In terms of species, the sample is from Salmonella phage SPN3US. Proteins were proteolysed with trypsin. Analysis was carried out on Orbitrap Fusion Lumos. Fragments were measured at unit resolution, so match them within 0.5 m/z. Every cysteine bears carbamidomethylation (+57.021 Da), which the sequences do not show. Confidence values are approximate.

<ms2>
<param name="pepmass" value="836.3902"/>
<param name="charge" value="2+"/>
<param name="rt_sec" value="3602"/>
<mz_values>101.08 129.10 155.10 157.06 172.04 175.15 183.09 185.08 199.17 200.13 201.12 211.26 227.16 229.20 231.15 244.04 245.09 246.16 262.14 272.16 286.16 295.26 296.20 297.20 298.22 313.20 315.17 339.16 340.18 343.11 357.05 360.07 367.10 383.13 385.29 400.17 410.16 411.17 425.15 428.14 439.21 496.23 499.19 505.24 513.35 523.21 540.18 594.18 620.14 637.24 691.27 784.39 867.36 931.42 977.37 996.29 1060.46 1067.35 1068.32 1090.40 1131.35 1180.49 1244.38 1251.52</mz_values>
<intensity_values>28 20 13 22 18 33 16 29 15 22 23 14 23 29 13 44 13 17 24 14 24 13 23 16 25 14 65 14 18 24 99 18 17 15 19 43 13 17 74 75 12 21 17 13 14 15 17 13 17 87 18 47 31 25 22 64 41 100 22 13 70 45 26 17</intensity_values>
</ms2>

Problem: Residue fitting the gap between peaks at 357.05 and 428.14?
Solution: The residue matching the gap of 71.09 is alanine (A), residue mass 71.04.

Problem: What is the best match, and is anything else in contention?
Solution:
1. LDQALAEM[+15.9949]FPDYSR, probability 99%

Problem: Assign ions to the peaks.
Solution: 357.05 b3, 637.24 y5, 428.14 b4, 425.15 y3, 1131.35 y9, 784.39 y6, 400.17 a4, 1060.46 y8, 175.15 y1, 229.20 b2, 1244.38 y10, 931.42 y7, 262.14 y2, 201.12 a2, 157.06 y1-H2O, 340.18 b3-NH3, 411.17 b4-NH3, 540.18 y4, 620.14 y5-NH3, 523.21 b5-H2O or y4-NH3, 339.16 b3-H2O, 211.26 b2-H2O, 513.35 a5, 410.16 b4-H2O, 594.18 b6-H2O

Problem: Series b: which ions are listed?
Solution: b2, b3 and b4.

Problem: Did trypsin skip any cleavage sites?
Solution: No site was missed.

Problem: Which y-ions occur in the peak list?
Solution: y1, y2, y3, y4, y5, y6, y7, y8, y9 and y10.